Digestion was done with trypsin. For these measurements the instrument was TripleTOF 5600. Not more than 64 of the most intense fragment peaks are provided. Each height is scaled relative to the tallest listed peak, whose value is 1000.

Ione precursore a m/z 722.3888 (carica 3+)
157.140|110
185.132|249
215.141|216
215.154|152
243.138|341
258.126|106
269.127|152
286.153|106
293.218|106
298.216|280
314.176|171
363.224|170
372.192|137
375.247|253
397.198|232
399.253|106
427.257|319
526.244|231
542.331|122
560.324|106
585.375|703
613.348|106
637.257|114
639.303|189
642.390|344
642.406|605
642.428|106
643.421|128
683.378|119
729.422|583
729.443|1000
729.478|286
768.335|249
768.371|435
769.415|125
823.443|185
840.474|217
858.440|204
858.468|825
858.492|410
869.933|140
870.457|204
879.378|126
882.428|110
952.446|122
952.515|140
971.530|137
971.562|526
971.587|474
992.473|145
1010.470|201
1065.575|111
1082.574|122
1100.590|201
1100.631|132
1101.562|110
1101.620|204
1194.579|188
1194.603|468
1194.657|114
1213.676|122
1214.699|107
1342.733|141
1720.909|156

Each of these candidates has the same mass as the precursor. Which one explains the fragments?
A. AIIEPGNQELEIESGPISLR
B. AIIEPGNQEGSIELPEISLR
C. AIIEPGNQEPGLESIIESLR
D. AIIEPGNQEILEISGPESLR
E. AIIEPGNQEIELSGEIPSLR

Answer A: AIIEPGNQELEIESGPISLR. Ion types: b and y; matched: 17 for A, 9 for B, 9 for C, 12 for D and 15 for E.

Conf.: 0.99
Annotated peaks: 858.468 (y8), 585.375 (y5), 729.422 (y7), 971.562 (y9), 1194.603 (b11), 642.390 (y6), 243.138 (int IE), 427.257 (b4), 298.216 (b3), 375.247 (y3), 185.132 (b2), 840.474 (y8-H2O), 215.141 (int IE-CO), 1100.590 (y10), 823.443 (b8), 1720.909 (y16-H2O), 269.127 (int PGN), 1342.733 (y12), 869.933 (y16 2+), 952.446 (b9), 1082.574 (y10-H2O), 1213.676 (y11), 1065.575 (b10), 1214.699 (y11 13C)